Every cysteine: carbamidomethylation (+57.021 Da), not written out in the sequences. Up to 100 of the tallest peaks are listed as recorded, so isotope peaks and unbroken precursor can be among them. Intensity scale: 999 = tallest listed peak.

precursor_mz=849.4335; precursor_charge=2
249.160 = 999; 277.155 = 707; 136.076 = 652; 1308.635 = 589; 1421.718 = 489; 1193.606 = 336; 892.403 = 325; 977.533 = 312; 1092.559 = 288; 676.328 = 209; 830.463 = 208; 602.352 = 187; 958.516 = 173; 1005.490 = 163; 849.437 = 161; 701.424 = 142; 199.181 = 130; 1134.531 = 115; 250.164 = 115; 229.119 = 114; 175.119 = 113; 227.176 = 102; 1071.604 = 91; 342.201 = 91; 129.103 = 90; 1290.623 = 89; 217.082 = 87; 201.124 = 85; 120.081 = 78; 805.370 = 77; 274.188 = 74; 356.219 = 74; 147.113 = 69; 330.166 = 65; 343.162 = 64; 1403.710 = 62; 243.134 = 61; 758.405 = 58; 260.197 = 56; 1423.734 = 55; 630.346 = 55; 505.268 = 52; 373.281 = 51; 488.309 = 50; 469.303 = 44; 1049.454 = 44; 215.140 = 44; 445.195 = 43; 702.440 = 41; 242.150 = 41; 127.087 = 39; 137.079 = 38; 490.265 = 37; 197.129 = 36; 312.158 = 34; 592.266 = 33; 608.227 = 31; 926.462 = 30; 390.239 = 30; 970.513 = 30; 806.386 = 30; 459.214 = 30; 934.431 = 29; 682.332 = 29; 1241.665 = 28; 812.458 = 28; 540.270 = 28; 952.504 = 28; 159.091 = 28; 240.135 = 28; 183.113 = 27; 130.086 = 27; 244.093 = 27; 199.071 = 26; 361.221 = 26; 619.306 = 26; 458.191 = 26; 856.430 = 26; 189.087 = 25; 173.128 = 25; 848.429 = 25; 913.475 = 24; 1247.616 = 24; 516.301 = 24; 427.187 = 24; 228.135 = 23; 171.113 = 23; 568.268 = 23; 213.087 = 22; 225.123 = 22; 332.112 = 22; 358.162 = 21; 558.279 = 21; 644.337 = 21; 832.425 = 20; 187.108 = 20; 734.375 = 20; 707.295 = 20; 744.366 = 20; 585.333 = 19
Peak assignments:
147.113  y(1) +K
260.197  y(2) +L
373.281  y(3) +L
488.309  y(4) +D
602.352  y(5) +N
701.424  y(6) +V
830.463  y(7) +E
977.533  y(8) +F
1092.559  y(9) +D
1193.606  y(10) +T
1308.635  y(11) +D
1421.718  y(12) +L
277.155  b(2) +YL
390.239  b(3) +L
505.268  b(4) +D
129.103  y(1)-18
130.086  y(1)-17
812.458  y(7)-18
1290.623  y(11)-18
1403.710  y(12)-18
249.160  a(2)
849.437  prec^2
189.087  int. DT-28
199.071  int. DT-18
199.181  int. LL-28
201.124  int. LD-28
217.082  int. DT
227.176  int. LL
229.119  int. LD
312.158  int. LDT-18
330.166  int. LDT
332.112  int. DTD
342.201  int. LLD
343.162  int. EVN
445.195  int. LDTD
458.191  int. EVND
120.081  imm F
136.076  imm Y
137.079  imm Y 13C
250.164  a(2) 13C
Leading candidate: YLLDTDFEVNDLLK
Match probability: 99%
Mods: none
Monoisotopic mass: 1696.8560 Da
Share of listed intensity explained: 70%
Bond coverage: 12 of 13
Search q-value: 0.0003

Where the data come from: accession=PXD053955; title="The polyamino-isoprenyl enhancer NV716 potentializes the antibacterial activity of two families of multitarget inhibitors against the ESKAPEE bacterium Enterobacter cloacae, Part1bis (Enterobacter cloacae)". The material is from Enterobacter cloacae. The sample: strain: ATCC 23355; material: cell lysate; extract: streptavidin enrichment of click-labelled proteins. Digestion: trypsin. The mass spectrometer was Q Exactive Plus. Processing: isotope clusters collapsed and converted to charge 1; other peaks left as measured.